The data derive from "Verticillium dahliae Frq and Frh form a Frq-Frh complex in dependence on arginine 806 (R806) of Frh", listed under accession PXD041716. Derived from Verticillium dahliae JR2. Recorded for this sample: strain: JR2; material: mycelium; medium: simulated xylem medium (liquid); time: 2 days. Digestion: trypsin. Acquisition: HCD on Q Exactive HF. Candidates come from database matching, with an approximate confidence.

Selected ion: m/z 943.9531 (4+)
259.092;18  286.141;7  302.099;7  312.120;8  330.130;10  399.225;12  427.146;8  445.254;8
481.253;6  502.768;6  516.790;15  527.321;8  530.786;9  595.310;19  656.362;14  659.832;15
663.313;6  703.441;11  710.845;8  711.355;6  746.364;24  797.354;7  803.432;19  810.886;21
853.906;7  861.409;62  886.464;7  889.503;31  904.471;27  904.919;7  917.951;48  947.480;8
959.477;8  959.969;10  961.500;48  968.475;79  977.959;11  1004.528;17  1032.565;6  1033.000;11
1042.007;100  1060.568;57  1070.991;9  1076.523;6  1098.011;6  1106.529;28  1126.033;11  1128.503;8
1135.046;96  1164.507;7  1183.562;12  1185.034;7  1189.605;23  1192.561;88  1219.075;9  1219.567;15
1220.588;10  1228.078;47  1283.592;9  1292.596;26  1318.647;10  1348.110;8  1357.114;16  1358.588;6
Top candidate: LGLDKEFTGVEEADGEFTLTEAAETDDGERRPFK (99%)
PTMs: none | Chemical formula: C163H250N42O61 | Monoisotopic mass: 3771.7752 Da | Precursor error: +2.2 ppm | Backbone bonds with an ion: 22 of 33 | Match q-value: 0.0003 | Protein match: Large ribosomal subunit protein uL18 C-terminal eukaryotes domain-containing protein (BJF96_g1515, A0AA45AQQ0) | Precursor neutral mass: 3771.783 Da
Interpreted peaks: y18++ at 1042.007; y20++ at 1135.046; y21++ at 1192.561; y17++ at 968.475; y15++ at 861.409; b10 at 1060.568; y16++ at 917.951; b9 at 961.500; y22++ at 1228.078; y7 at 889.503; y19++ at 1106.529; b8 at 904.471; y23++ at 1292.596; y13++ at 746.364; b11 at 1189.605; y14++ at 810.886; b11++ at 595.310; b7 at 803.432; int(EE) at 259.092; y8 at 1004.528; y24++ at 1357.114; y22-NH3++ at 1219.567; b12++ at 659.832; b6 at 656.362; b4 at 399.225; y5 at 703.441; y18-H2O++ at 1033.000; y20-H2O++ at 1126.033; int(EEA) at 330.130; y17-NH3++ at 959.969; b12 at 1318.647; y22-H2O++ at 1219.075; b10++ at 530.786; y23-H2O++ at 1283.592; y12++ at 710.845; b5 at 527.321; y24-H2O++ at 1348.110; y17-H2O++ at 959.477; int(EEA-H2O) at 312.120; y7++ at 445.254; int(DGE) at 302.099; int(GLD) at 286.141; b8-H2O at 886.464; b9++ at 481.253; y8++ at 502.768; y19-NH3++ at 1098.011